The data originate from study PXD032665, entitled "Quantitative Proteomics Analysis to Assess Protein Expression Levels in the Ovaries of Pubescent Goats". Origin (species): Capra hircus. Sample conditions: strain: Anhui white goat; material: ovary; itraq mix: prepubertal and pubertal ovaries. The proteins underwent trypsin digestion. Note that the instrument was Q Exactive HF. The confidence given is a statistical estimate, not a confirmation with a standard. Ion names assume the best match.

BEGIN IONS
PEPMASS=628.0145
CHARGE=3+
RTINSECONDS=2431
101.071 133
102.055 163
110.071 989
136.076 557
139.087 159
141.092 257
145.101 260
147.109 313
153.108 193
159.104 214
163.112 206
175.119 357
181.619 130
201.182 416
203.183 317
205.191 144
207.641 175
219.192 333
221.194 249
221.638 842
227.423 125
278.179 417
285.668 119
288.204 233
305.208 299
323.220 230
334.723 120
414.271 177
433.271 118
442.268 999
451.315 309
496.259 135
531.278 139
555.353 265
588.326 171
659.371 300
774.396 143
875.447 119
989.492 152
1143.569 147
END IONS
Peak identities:
* 175.119 = y(1)
* 288.204 = y(2)
* 659.371 = y(5)
* 774.396 = y(6)
* 875.447 = y(7)
* 989.492 = y(8)
* 1143.569 = y(10)
* 442.268 = b(1)
* 221.638 = b(1)^2
* 555.353 = b(2)
* 278.179 = b(2)^2
* 334.723 = b(3)^2
* 414.271 = a(1)
* 102.055 = imm E
* 110.071 = imm H
Suggested sequence: (itraq8)-HLLAGPNTDLEELR [99%]
Molecular formula: C75[13C]7H136N23[15N]O26; Calculated monoisotopic mass: 1881.0263 Da; Mass error: -2.4 ppm; Cleavages seen: 10 of 13; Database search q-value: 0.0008; Precursor neutral mass: 1881.022 Da; Order not fixed by the main ion series: G5-P6, L10-E12